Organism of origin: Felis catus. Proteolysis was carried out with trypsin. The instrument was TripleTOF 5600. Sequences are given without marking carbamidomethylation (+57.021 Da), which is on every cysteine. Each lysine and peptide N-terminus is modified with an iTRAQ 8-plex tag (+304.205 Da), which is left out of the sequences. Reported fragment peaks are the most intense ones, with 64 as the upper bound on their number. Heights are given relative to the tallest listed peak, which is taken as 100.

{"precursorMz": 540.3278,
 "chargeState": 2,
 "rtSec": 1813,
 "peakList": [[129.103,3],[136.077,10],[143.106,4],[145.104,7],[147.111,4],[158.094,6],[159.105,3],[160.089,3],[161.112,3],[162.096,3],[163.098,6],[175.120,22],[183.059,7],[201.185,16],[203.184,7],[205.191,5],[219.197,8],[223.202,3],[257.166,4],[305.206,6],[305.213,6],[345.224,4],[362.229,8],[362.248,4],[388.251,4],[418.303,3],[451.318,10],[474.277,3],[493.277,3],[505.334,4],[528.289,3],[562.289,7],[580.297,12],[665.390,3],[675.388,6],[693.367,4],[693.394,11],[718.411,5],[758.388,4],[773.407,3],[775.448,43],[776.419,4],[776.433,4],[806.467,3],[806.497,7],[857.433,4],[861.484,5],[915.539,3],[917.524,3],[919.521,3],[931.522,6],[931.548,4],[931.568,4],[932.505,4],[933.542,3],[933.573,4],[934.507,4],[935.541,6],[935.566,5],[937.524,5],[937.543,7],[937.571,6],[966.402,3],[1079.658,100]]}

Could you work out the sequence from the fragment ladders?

The precursor appears at m/z 540.3278 with charge 2+; its neutral mass is 1078.641 Da.

Starting from a proton (1.007), the b series reads from the N-terminus:
b1 362.229: +361.222 = G with the terminal +304.21
b2 493.277: +131.048 = M
b3 580.297: +87.020 = S
b4 693.394: +113.097 = L/I
b5 806.467: +113.073 = L/I
Delta mass, final b ion to full peptide (MH+ minus water): 255.17 = tentatively R + V, order unknown

Result: GMSLL[255.17], incomplete where a mass is shown. L is written for L/I.

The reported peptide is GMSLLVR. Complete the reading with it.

The gap of 255.17 is VR, calculated 255.170.
The peptide's calculated mass is 1078.648 Da.

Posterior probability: 95%
Peak identities: 175.120: y1 | 362.229: b1 | 493.277: b2 | 580.297: b3 | 693.394: b4 | 806.467: b5 | 158.094: y1-17 | 257.166: y2-17 | 562.289: b3-18 | 675.388: b4-18 | 665.390: a4 | 1079.658: p | 305.213: intact tag